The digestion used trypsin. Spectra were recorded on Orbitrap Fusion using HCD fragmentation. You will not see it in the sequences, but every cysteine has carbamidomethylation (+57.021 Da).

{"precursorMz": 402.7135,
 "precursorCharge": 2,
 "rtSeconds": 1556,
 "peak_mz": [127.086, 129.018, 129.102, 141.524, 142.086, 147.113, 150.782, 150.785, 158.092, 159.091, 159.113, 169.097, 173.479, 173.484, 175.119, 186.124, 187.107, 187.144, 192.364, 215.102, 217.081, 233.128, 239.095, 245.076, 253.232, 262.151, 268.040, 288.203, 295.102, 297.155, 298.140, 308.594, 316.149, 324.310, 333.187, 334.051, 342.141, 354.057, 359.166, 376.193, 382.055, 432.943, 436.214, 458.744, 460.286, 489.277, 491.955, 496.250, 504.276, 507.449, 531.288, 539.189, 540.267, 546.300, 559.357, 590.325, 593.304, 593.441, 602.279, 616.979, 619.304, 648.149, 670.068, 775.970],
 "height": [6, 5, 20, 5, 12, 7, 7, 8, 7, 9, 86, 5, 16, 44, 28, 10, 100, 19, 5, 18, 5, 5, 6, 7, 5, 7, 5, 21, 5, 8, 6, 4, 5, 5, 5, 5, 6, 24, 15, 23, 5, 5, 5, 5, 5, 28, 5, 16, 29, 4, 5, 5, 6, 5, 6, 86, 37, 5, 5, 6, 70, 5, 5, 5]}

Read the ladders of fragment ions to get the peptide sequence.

Charge 2+ and m/z 402.7135 put the neutral mass of the precursor at 803.412 Da.

y series, C-terminal residue first, counted from water plus a proton (19.018):
y1 175.119: +156.101 = R
y2 262.151: +87.032 = S
y3 376.193: +114.042 = N
y4 489.277: +113.084 = L/I
y5 590.325: +101.048 = T
Mass difference, last y ion to MH+: 214.09 = possibly D + V

Starting from a proton (1.007), the b series reads from the N-terminus:
b2 215.102: +214.095 = possibly D + V
b3 316.149: +101.047 = T

Putting the steps together: <gap 214.095>TLNSR. This is not a full sequence. Leu and Ile weigh the same, so both are written L.

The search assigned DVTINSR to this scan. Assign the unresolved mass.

- DV: calculated 214.095, observed 214.095
The peptide's calculated mass is 803.414 Da.

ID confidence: 99%
What each peak is:
- y1-NH3, 158.092
- y1, 175.119
- a2, 187.107
- b2, 215.102
- y2, 262.151
- b3-H2O, 298.140
- b3, 316.149
- y3-NH3, 359.166
- y3, 376.193
- y4, 489.277
- y5, 590.325